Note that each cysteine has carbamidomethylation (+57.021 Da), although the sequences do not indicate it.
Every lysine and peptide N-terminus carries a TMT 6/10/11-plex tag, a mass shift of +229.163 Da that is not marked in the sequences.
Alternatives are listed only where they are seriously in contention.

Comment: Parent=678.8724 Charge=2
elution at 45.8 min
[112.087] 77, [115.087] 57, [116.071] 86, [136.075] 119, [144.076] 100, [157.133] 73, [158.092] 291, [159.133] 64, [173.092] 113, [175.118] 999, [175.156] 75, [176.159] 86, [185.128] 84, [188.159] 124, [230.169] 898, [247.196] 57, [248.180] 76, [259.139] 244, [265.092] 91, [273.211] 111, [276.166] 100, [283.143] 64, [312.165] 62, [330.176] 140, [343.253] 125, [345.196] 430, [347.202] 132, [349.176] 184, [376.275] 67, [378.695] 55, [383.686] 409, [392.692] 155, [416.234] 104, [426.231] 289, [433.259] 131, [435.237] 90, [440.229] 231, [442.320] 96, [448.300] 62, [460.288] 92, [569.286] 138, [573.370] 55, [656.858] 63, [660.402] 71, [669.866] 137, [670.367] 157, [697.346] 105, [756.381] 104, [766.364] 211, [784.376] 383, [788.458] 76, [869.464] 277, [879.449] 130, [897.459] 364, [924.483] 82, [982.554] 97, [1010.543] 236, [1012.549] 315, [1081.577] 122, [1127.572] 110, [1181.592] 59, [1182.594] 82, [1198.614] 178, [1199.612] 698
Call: DAH(ox)QSLLATR (confidence 0.90)
PTMs: oxidation on H3
Chemical formula: C54[13C]4H98N17[15N]O19
Calculated mass: 1355.7360 Da
Explained intensity: 69%
Backbone bonds with an ion: 9 of 9
Measured neutral mass: 1355.730 Da
Stretches of unproven order: none
What each peak is:
175.118,y1
276.166,y2
347.202,y3
460.288,y4
573.370,y5
660.402,y6
788.458,y7
1012.549,y9
345.196,b1
416.234,b2
569.286,b3
697.346,b4
784.376,b5
392.692,b5^2
897.459,b6
1010.543,b7
1081.577,b8
158.092,y1-NH3
259.139,y2-NH3
330.176,y3-NH3
924.483,y8-NH3
766.364,b5-H2O
383.686,b5-H2O^2
879.449,b6-H2O
440.229,b6-H2O^2
756.381,a5
869.464,a6
982.554,a7
669.866,p-H2O^2
157.133,internal LA-CO
173.092,internal AT
185.128,internal LA
112.087,immonium R-NH3
230.169,cleaved tag
670.367,p-H2O^2 13C

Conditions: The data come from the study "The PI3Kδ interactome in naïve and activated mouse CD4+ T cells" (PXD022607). The biological material was derived from Mus musculus. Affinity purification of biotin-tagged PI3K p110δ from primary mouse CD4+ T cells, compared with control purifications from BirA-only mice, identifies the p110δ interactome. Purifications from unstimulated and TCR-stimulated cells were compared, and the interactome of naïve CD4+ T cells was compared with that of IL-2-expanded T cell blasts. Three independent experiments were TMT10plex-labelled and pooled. Peptides were produced with trypsin as the protease. The peptide ions were fragmented by HCD; the mass spectrometer was Q Exactive Plus.